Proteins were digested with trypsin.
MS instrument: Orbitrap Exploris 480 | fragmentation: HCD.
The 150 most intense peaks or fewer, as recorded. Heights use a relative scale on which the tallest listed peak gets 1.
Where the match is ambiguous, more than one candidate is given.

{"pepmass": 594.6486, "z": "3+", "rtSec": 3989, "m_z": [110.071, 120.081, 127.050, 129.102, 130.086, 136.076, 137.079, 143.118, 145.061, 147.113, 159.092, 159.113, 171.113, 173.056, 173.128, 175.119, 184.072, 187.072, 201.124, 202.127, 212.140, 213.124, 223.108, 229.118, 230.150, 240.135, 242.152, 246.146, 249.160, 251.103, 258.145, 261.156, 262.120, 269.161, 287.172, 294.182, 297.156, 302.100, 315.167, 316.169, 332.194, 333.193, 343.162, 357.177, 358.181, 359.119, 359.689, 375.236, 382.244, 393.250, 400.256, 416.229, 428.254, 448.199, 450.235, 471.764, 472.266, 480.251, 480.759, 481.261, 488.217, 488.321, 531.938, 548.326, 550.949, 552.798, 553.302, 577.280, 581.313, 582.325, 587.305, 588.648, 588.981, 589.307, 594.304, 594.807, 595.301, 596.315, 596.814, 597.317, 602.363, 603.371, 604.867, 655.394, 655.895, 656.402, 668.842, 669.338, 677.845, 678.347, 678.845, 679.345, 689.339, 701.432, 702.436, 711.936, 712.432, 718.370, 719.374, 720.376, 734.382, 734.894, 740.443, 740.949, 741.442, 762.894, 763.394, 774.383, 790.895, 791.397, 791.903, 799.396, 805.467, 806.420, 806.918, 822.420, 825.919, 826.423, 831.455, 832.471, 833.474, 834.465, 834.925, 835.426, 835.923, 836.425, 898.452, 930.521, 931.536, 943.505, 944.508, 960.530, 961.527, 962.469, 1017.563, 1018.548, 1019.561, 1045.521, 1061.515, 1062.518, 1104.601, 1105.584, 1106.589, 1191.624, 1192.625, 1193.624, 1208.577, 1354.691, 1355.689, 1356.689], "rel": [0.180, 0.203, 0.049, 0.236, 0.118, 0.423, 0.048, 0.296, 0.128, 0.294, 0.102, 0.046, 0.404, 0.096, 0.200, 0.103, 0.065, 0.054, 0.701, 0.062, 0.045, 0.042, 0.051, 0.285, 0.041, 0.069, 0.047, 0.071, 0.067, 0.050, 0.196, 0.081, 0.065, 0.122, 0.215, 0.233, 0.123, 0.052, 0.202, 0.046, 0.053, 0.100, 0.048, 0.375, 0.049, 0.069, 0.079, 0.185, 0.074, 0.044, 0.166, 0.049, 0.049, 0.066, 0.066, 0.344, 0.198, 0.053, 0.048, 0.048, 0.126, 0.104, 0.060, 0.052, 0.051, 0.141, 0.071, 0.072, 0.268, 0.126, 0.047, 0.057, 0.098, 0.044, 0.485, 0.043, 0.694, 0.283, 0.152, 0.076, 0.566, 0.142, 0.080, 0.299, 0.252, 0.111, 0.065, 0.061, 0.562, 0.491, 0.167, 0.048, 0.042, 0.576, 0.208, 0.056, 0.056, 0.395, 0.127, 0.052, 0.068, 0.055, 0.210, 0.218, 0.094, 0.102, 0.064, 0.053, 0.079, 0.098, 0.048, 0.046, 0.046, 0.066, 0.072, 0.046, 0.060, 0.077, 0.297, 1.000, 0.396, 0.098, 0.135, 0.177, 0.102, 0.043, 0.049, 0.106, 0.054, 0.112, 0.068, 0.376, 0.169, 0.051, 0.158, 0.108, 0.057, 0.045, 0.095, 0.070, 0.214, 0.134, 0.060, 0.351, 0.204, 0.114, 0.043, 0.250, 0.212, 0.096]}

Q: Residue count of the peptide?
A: Residues: 17.

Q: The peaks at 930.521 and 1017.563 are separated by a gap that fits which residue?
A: The two peaks differ by 87.042; this matches serine (S), residue mass 87.032.

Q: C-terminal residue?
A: K = lysine.

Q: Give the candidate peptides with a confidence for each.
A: {"LGSGIYSSSVLHGMVFK": "99%"}

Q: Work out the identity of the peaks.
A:
147.113,y1
294.182,y2
393.250,y3
581.313,y5
718.370,y6
359.689,y6^2+
831.455,y7
416.229,y7^2+
930.521,y8
1017.563,y9
1104.601,y10
552.798,y10^2+
1191.624,y11
596.315,y11^2+
1354.691,y12
677.845,y12^2+
734.382,y13^2+
762.894,y14^2+
806.420,y15^2+
834.925,y16^2+
171.113,b2
258.145,b3
315.167,b4
428.254,b5
129.102,y1-H2O
130.086,y1-NH3
375.236,y3-H2O
587.305,y11-H2O^2+
668.842,y12-H2O^2+
825.919,y16-H2O^2+
826.423,y16-NH3^2+
240.135,b3-H2O
297.156,b4-H2O
143.118,a2
230.150,a3
287.172,a4
400.256,a5
588.648,parent-H2O^3+
127.050,internal GS-H2O
145.061,internal GS
223.108,internal YS-CO
251.103,internal YS
110.071,imm. H
120.081,imm. F
136.076,imm. Y
137.079,imm. Y M+1
316.169,b4 M+1
553.302,y10^2+ M+1
588.981,parent-H2O^3+ M+1
596.814,y11^2+ M+1
597.317,y11^2+ M+2
669.338,y12-H2O^2+ M+1
678.347,y12^2+ M+1
678.845,y12^2+ M+2
679.345,y12^2+ M+3
719.374,y6 M+1
720.376,y6 M+2
763.394,y14^2+ M+1
806.918,y15^2+ M+1
835.426,y16^2+ M+1
835.923,y16^2+ M+2
836.425,y16^2+ M+3
1192.625,y11 M+1
1193.624,y11 M+2
1355.689,y12 M+1
1356.689,y12 M+2

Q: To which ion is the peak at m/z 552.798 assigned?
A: The ion y10^2+ accounts for m/z 552.798: the last 10 residues (SSVLHGMVFK), charge 2+.

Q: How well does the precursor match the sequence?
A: The calculated value is m/z 594.6467, and the resulting error is +3.2 ppm.

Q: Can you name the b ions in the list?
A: b2, b3, b4 and b5.

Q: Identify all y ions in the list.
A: y1, y2, y3, y5, y6, y7, y8, y9, y10, y11, y12, y13, y14, y15 and y16.